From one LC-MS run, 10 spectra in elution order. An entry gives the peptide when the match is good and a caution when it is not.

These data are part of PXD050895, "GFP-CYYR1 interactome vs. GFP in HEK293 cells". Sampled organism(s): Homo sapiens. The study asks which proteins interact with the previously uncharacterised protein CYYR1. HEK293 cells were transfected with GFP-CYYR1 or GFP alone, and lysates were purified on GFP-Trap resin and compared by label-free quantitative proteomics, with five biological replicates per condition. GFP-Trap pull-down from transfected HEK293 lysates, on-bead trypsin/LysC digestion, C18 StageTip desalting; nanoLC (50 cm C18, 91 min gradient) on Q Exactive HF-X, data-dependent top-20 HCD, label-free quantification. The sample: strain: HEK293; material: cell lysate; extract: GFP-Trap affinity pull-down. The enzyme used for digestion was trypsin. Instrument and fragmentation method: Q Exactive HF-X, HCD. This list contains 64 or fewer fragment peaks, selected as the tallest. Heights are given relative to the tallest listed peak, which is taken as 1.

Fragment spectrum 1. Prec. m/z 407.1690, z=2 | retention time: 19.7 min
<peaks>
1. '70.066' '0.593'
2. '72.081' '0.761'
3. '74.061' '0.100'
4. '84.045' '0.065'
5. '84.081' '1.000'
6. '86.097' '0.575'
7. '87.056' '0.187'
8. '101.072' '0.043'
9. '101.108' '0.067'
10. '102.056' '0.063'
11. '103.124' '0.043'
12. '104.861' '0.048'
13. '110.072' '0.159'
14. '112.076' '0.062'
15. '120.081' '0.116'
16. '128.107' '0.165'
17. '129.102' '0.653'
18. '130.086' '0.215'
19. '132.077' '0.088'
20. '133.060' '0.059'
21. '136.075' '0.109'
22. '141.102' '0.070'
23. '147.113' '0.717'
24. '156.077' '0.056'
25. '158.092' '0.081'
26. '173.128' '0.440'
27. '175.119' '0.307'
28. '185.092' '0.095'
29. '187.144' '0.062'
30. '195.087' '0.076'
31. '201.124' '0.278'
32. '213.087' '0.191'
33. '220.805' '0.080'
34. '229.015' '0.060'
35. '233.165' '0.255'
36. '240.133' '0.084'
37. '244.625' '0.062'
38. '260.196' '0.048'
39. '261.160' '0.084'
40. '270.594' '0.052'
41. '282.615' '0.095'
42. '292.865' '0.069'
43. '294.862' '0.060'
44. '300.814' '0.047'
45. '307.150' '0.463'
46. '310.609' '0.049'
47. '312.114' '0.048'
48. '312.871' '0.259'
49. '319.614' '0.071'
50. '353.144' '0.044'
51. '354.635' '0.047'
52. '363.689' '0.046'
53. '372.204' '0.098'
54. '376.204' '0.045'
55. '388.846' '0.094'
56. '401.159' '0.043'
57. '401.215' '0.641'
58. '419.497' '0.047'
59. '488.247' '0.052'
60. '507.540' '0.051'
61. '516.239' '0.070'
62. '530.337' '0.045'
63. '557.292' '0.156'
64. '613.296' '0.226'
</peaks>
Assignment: none found

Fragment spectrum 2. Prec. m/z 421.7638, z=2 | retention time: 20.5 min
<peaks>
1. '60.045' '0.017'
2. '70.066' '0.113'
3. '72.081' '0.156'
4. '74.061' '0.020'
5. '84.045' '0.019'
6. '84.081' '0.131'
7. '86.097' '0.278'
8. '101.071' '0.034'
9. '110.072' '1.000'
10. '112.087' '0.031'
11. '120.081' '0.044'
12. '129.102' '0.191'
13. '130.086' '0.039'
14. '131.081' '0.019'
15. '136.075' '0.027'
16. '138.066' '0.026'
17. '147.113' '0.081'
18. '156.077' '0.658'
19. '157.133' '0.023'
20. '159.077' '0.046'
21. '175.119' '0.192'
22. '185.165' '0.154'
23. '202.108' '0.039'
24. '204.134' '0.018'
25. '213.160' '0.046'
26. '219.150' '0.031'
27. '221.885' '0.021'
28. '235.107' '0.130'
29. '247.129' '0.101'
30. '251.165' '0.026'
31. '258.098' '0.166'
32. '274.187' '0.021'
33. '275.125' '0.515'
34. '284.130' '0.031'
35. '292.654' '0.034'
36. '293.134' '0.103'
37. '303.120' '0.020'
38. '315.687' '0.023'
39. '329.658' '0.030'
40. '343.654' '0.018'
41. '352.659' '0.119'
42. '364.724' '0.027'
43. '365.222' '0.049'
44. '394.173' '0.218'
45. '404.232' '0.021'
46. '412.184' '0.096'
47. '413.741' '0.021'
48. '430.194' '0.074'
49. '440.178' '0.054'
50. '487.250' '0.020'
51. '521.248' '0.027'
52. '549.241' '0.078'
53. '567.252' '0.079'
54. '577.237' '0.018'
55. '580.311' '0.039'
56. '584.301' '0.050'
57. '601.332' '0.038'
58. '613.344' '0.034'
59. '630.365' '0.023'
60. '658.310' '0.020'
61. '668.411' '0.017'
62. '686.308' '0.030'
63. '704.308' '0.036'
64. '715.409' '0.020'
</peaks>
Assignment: LVEVARR [unlikely, 25%]; other [likely, 75%]
Annotation: 72.081 is imm(V), 84.045 is imm(E-18), 86.097 is imm(L/I), 112.087 is imm(R-17), 175.119 is y1, 185.165 is a2, 213.160 is b2, 251.165 is y4^2+, 315.687 is y5^2+, 365.222 is y6^2+, 613.344 is y5-17, 630.365 is y5, 668.411 is b6

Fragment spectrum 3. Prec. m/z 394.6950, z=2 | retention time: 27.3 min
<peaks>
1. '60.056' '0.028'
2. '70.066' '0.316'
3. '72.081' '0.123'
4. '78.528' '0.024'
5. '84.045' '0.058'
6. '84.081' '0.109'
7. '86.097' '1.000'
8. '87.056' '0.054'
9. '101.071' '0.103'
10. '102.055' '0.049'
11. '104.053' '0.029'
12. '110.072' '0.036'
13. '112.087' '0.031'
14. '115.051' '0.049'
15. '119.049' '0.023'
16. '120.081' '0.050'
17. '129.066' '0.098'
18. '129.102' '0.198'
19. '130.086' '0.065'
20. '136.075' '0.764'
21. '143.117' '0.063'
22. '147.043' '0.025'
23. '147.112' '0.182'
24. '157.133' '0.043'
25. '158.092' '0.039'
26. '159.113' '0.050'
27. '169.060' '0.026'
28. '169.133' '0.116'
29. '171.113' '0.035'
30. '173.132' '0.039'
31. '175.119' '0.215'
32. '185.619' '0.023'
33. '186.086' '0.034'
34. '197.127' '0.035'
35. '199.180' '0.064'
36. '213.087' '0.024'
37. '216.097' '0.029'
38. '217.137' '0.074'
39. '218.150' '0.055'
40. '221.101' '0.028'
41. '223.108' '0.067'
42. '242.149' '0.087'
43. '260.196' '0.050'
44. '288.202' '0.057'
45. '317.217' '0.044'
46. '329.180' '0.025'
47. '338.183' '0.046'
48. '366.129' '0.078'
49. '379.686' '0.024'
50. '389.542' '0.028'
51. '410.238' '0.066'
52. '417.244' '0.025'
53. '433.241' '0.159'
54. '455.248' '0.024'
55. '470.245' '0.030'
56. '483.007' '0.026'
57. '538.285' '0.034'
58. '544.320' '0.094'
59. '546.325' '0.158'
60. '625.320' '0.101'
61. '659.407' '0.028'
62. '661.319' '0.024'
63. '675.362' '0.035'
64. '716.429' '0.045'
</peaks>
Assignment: none found
Several fragments fit a peptide of similar m/z: AGLLSQAK (2+), giving 129.066 is b2, 147.112 is y1, 218.150 is y2, 242.149 is b3, 433.241 is y4, 546.325 is y5, 659.407 is y6, 716.429 is y7

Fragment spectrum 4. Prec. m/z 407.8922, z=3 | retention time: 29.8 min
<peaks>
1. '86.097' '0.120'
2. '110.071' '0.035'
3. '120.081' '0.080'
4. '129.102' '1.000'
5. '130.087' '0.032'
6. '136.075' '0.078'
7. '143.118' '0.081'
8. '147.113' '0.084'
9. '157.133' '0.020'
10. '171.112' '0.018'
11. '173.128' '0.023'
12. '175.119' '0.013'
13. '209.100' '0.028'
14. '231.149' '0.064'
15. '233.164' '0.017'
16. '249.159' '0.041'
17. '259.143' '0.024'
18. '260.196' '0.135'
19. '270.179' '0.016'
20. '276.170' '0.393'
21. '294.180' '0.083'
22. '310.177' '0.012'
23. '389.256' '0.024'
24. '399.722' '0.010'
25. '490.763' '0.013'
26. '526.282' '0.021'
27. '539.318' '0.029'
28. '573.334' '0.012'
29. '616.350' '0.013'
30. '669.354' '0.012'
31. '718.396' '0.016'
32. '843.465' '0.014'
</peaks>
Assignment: GLAHYLKEYK [probable, 95%]
Annotation: 86.097 is imm(L/I), 110.071 is imm(H), 129.102 is y1-18, 130.087 is y1-17, 136.075 is imm(Y), 143.118 is a2, 147.113 is y1, 171.112 is b2, 310.177 is y2, 490.763 is y7^2+, 526.282 is y8^2+, 843.465 is y6

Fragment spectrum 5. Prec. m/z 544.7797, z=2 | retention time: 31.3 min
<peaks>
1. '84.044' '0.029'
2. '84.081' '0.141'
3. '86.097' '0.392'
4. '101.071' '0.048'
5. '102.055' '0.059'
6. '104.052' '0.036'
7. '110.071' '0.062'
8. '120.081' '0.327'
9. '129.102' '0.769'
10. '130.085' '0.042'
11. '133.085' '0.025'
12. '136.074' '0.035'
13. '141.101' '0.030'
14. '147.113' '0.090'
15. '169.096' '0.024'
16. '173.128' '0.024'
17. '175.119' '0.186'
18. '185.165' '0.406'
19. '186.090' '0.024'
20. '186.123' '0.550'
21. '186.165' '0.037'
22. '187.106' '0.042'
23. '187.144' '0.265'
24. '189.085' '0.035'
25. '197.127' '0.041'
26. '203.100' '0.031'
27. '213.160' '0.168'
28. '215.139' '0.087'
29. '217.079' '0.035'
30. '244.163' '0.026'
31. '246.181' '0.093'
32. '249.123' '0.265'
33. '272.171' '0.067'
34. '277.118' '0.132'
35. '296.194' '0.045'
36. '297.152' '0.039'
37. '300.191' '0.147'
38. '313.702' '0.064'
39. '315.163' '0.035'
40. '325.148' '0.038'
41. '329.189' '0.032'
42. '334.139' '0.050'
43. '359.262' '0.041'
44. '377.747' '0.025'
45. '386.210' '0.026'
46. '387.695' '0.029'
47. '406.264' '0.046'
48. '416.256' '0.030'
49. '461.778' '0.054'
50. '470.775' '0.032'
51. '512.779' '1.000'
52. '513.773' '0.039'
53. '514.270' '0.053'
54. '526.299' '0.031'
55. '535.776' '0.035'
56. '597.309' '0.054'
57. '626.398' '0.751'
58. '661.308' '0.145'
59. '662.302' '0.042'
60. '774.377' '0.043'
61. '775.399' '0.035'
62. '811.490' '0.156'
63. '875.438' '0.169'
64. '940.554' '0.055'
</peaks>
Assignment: no confident match

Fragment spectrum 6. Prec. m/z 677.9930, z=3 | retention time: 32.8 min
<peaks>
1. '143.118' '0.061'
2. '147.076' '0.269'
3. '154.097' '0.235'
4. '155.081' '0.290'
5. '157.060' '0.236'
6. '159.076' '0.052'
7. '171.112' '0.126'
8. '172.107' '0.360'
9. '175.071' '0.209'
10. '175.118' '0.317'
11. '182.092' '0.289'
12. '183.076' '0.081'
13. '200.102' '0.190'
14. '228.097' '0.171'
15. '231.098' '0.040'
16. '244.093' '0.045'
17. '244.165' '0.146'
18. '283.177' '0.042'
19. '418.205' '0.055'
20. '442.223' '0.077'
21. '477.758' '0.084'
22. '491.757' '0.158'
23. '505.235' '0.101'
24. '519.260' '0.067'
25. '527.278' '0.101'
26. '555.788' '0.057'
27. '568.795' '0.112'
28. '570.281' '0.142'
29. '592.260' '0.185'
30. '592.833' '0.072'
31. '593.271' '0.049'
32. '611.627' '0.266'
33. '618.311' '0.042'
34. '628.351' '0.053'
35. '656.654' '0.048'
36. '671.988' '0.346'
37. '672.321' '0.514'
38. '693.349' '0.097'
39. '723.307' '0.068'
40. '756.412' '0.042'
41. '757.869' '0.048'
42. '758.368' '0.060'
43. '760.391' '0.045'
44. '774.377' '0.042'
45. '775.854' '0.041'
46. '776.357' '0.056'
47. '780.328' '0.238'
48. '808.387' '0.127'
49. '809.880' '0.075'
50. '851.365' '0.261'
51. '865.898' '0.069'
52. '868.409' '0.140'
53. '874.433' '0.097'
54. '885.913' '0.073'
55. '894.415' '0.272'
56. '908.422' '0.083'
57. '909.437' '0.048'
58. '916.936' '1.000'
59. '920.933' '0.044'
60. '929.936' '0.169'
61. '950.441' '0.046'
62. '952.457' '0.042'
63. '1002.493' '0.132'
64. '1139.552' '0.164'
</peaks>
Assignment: no confident match

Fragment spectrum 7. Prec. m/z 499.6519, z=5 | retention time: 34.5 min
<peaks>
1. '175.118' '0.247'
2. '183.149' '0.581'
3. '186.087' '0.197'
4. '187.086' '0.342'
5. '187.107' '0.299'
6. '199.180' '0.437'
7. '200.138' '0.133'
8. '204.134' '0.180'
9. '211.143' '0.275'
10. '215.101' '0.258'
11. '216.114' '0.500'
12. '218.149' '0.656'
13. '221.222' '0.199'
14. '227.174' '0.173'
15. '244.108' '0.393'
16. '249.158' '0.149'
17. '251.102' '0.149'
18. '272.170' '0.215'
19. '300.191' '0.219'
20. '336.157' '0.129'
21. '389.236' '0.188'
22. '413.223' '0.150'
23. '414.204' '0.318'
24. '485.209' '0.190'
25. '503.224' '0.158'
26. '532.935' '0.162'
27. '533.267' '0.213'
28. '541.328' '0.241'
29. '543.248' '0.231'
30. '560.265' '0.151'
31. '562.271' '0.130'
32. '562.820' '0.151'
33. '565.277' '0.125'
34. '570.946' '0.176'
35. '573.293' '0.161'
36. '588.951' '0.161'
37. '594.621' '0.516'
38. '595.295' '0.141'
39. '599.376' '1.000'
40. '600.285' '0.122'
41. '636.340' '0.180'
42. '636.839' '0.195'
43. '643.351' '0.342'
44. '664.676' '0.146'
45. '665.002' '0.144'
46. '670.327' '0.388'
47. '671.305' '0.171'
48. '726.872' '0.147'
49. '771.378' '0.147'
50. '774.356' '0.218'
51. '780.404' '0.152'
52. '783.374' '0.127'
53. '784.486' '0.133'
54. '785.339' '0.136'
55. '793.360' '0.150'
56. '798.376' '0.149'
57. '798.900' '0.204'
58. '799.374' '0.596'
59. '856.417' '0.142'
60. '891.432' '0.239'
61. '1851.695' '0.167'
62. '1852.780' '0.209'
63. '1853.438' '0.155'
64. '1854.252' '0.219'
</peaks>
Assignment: no reliable match

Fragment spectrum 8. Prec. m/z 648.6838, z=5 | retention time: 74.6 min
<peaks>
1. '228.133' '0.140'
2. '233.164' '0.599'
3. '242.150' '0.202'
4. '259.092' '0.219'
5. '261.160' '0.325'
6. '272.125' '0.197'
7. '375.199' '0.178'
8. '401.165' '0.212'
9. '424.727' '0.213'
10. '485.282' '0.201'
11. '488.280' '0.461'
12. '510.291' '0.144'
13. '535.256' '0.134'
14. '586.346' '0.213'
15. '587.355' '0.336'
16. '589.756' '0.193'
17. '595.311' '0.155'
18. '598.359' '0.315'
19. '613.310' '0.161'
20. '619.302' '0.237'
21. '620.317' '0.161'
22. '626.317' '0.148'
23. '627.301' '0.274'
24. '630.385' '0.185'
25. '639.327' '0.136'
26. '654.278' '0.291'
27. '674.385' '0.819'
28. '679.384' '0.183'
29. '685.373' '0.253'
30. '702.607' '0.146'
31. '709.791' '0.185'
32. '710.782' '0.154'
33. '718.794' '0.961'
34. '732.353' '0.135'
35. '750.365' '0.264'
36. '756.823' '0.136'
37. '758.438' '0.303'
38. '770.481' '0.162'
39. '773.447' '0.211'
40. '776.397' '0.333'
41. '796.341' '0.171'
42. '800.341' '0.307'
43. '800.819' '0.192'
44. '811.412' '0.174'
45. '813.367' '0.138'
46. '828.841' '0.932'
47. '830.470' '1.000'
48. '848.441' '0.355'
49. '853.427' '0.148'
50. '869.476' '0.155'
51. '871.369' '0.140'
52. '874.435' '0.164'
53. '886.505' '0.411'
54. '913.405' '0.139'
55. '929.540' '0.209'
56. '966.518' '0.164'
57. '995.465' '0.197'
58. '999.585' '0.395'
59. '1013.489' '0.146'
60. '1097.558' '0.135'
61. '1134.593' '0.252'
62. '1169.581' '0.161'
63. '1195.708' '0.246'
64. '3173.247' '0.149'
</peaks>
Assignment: no peptide assigned

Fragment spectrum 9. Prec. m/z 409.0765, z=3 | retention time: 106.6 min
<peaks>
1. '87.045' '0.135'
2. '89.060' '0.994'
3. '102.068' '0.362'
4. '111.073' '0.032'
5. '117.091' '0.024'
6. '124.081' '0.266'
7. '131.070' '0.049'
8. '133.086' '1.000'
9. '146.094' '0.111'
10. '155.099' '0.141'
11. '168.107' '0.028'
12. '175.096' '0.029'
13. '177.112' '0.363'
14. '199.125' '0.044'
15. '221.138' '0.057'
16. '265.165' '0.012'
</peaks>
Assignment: unidentified

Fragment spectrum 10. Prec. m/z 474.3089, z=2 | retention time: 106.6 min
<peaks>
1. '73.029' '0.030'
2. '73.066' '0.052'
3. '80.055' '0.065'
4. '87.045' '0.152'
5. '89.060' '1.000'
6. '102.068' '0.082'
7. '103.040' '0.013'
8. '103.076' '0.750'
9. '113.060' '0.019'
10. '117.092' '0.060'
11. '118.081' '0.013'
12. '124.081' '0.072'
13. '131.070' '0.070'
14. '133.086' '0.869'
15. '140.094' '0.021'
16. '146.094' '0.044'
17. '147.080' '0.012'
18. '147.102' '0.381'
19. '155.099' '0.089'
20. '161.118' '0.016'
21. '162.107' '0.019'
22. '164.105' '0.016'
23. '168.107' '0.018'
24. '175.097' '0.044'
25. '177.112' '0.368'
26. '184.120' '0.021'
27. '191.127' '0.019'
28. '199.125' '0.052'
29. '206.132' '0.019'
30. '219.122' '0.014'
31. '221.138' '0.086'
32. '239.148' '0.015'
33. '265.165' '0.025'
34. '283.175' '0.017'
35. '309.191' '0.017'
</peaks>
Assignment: no confident match